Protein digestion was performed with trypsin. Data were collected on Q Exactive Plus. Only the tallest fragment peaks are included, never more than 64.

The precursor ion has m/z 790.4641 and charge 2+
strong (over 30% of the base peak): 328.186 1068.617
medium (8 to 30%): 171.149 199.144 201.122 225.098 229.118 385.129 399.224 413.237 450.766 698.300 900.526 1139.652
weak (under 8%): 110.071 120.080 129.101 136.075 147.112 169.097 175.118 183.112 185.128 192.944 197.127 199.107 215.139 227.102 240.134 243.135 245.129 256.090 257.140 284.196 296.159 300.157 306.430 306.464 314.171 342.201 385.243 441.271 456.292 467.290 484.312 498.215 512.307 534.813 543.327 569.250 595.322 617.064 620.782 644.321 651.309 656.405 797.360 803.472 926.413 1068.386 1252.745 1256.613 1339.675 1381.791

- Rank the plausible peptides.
  - VVEIAPAPFLSPALR [99%]

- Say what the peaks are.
  120.080 Imm-F
169.097 internal AP
171.149 a2
175.118 y1
183.112 internal LS-H2O
185.128 internal IA
199.144 b2
201.122 internal LS
215.139 internal EI-CO
229.118 internal VE
240.134 internal APA
243.135 internal EI
245.129 internal PF
296.159 internal EIA-H2O
314.171 internal EIA
328.186 b3
342.201 internal VEI
413.237 internal VEIA
441.271 b4
450.766 y8++
456.292 y4
484.312 a5
512.307 b5
534.813 y10++
543.327 y5
656.405 y6
803.472 y7
900.526 y8
1068.617 y10
1139.652 y11
1252.745 y12
1381.791 y13

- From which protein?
  pyruvate carboxylase (TGGT1_284190, S7UMR6), residues 447 to 461.